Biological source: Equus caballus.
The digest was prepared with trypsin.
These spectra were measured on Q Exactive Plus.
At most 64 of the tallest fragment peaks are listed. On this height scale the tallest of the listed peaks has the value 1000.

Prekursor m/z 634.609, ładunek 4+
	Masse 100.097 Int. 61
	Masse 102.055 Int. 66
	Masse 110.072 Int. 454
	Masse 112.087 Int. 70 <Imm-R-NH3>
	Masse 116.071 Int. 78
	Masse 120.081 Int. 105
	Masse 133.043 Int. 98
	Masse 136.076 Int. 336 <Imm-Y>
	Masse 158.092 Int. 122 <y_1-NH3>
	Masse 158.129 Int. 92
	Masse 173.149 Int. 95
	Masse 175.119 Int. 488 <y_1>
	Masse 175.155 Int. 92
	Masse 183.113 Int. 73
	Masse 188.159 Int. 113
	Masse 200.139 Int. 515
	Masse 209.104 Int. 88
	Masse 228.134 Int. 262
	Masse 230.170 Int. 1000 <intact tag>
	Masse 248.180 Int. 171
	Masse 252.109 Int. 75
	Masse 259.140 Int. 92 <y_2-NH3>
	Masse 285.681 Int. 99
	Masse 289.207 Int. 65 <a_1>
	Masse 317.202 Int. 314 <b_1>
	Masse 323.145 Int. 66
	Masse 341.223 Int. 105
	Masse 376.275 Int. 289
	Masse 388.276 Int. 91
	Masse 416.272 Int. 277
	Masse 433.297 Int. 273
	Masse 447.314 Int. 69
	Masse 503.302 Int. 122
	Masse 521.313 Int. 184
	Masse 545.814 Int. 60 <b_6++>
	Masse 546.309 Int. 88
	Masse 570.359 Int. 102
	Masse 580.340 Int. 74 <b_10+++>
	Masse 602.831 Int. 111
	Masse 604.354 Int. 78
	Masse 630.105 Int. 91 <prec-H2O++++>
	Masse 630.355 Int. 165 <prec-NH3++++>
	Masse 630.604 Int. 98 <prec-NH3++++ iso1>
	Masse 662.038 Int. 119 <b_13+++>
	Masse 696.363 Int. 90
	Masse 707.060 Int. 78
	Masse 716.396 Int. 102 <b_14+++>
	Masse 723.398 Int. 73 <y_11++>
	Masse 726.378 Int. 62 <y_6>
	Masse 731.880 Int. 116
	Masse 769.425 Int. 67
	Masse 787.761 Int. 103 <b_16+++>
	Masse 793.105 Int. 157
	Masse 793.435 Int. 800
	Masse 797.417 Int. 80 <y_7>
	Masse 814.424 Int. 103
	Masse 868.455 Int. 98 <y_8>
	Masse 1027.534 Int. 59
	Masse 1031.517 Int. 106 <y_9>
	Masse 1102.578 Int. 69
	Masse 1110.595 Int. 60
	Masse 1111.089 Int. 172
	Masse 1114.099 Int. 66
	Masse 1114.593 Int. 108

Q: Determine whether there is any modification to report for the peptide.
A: Yes, it is modified: a TMT 6/10/11-plex tag on the N-terminus, a TMT 6/10/11-plex tag on K3 and a TMT 6/10/11-plex tag on K8.

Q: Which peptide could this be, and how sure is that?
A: [TMT6plex]-SSK[TMT6plex]QSNGK[TMT6plex]YAASSYLTR (high)

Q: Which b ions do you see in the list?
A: b1, b6, b10, b13, b14 and b16.

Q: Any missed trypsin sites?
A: Yes: after K3 and K8 (2 in all).